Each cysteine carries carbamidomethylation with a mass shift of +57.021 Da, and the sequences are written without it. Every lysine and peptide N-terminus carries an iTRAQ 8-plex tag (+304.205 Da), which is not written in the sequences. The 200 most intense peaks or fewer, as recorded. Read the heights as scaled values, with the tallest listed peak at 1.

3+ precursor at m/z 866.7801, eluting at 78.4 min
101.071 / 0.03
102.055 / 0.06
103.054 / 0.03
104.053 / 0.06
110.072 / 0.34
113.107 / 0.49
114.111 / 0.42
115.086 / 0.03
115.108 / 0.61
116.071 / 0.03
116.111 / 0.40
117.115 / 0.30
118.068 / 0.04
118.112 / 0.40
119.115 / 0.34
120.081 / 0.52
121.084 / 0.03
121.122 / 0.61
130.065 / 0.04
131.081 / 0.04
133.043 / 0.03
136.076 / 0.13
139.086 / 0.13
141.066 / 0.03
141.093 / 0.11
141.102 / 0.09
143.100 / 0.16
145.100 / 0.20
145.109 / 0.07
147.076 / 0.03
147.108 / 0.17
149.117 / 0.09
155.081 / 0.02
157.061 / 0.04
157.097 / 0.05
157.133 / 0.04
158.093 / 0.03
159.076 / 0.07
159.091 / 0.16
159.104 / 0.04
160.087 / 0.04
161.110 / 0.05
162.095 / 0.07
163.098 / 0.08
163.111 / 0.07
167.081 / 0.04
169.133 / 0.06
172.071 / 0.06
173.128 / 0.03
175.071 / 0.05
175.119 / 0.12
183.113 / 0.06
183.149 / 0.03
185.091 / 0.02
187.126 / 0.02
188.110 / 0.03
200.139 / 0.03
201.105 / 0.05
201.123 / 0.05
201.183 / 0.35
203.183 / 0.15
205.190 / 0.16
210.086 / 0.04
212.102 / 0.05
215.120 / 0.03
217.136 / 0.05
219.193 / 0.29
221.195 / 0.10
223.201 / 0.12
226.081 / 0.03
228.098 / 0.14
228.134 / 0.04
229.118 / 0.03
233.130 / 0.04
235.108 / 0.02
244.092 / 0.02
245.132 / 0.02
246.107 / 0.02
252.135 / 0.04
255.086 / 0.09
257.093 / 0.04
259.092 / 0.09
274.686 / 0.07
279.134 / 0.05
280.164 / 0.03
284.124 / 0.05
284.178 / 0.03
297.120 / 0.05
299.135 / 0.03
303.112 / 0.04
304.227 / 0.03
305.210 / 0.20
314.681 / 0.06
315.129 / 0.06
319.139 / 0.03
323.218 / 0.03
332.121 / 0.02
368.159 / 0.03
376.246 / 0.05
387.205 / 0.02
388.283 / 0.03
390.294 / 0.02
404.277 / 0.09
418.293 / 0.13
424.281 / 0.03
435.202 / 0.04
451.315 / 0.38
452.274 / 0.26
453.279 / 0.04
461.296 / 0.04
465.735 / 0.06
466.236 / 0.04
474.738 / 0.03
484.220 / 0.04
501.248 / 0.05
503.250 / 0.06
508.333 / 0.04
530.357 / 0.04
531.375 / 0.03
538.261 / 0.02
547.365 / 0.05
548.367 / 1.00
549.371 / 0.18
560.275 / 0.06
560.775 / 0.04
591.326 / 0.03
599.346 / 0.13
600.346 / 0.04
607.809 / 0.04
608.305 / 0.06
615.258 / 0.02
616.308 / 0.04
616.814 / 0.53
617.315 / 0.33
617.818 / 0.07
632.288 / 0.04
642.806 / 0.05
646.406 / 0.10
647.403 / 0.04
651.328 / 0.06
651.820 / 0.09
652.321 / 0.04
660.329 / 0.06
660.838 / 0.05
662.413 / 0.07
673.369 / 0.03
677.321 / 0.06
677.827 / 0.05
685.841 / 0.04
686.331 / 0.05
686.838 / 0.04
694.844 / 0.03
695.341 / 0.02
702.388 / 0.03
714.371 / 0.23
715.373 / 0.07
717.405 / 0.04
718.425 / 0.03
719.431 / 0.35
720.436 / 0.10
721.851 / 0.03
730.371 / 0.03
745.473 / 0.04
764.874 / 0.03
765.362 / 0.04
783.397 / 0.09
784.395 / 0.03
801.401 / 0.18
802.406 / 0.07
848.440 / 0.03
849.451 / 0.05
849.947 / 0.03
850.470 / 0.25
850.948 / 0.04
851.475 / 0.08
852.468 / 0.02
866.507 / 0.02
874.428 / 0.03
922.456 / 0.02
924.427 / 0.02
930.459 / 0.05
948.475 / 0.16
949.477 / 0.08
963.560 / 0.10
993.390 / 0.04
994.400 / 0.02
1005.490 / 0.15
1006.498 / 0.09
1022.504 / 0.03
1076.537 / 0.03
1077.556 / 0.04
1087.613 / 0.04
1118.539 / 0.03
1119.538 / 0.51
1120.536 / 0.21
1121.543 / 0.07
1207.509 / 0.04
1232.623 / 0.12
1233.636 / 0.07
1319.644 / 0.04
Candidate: FFDSFGNLSSASAIMGNPK (very high)
Modifications: only the fixed ones | Molecular formula: C103[13C]14H180N28[15N]2O34S | Calculated mass: 2597.3409 Da | Backbone bonds with an ion: 15 of 18 | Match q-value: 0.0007 | Observed mass: 2597.318 Da | Residues whose order the peaks leave open: S10-A13
Annotation: 548.37 [y2], 115.11 [reporter ion], 121.12 [reporter ion], 1119.54 [b7], 113.11 [reporter ion], 114.11 [reporter ion], 116.11 [reporter ion], 118.11 [reporter ion], 451.32 [y1], 719.43 [y4], 119.12 [reporter ion], 117.12 [reporter ion], 452.27 [b1], 850.47 [y5], 714.37 [b3], 1120.54 [b7 13C], 305.21 [tag ion], 801.40 [b4], 549.37 [y2 13C], 948.48 [b5], 1005.49 [b6], 228.10 [internal-SSA-H2O], 599.35 [b2], 1232.62 [b8], 720.44 [y4 13C], 963.56 [y6], 1006.50 [b6 13C], 783.40 [b4-H2O], 851.48 [y5 13C], 949.48 [b5 13C], 274.69 [y2^2], 1121.54 [b7 13C2], 662.41 [y3], 715.37 [b3 13C], 1233.64 [b8 13C], 802.41 [b4 13C], 104.05 [Imm-M], 930.46 [b5-H2O], 453.28 [b1 13C], 530.36 [y2-H2O], 1319.64 [b9], 600.35 [b2 13C], 303.11 [internal-MGN], 784.40 [b4-H2O 13C], 424.28 [a1], 319.14 [internal-FGN], 246.11 [internal-SSA]

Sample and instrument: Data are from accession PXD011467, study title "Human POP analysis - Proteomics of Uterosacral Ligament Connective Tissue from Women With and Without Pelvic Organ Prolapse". This sample is of Homo sapiens origin. Sample details: material: uterosacral ligament connective tissue. The proteins had been digested by trypsin. Instrument | Q Exactive.